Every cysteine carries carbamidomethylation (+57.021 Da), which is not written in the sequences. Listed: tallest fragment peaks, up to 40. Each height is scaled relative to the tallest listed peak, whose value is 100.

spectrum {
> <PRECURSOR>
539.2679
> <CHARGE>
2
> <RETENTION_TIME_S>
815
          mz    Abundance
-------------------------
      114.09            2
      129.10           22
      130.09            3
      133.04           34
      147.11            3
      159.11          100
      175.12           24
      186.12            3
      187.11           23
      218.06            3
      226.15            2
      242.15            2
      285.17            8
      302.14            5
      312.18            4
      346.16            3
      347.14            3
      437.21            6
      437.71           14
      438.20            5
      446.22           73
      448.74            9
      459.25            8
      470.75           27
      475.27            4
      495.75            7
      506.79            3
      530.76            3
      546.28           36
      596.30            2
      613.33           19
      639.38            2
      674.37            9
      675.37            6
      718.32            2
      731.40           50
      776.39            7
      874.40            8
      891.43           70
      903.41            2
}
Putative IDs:
- SVCGKSFHR - 0.99
PTMs: only the fixed ones; Formula: C45H72N16O13S; Matched intensity: 78%; Protein match: Zinc finger and BTB domain-containing protein 11 (ZBTB11, O95625); Taxon: Homo sapiens; Precursor neutral mass: 1076.521 Da; Order taken from the database: none
Identified fragments: 133.04: imm(C(cam)) | 159.11: a2 | 175.12: y1 | 186.12: internal GK | 187.11: b2 | 218.06: internal CG | 312.18: y2 | 346.16: internal CGK | 347.14: b3 | 437.21: y7-H2O++ | 437.71: y7-NH3++ | 446.22: y7++ | 459.25: y3 | 495.75: y8++ | 530.76: precursor-NH3++ | 546.28: y4 | 674.37: y5 | 731.40: y6 | 874.40: y7-NH3 | 891.43: y7 | 903.41: b8

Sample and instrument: Derived from Homo sapiens. Peptide fragmentation: HCD.